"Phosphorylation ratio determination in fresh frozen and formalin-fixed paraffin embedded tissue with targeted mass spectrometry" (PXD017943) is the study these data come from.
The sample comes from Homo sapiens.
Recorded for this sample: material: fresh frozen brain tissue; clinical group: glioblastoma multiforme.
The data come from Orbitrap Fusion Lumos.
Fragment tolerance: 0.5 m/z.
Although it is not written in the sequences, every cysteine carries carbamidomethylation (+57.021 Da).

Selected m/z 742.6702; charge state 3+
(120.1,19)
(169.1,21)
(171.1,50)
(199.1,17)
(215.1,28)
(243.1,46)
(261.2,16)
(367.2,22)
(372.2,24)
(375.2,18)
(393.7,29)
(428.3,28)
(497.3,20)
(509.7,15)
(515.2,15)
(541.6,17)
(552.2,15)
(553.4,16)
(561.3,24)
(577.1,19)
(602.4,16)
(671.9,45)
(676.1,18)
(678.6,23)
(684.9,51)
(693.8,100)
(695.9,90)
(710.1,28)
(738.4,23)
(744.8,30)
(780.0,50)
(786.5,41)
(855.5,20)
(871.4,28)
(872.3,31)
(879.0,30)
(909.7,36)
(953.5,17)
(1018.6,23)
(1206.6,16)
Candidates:
  LEEPTPAPSTSYS[Phospho]PQADSLR [secure, 99%]
Mass error: -0.1 ppm
Bond coverage: 8 of 19
From protein: Tight junction protein 1 (TJP1, Q07157)
Protein positions: 956-975
Organism: Homo sapiens
Measured neutral mass: 2224.989 Da
Assigned peaks: 375.2: y3, 561.3: y5, 786.5: y7, 393.7: y7(2+), 953.5: y8, 602.4: y10(2+), 744.8: y13(2+), 243.1: b2, 372.2: b3, 738.4: b7, 855.5: y8-98, 428.3: y8-98(2+), 1018.6: y9-98, 509.7: y9-98(2+), 553.4: y10-98(2+), 1206.6: y11-98, 695.9: y13-98(2+), 780.0: y15-98(2+), 879.0: y17-98(2+), 552.2: b5-18, 671.9: b13-98(2+), 215.1: a2, 710.1: prec-98(3+)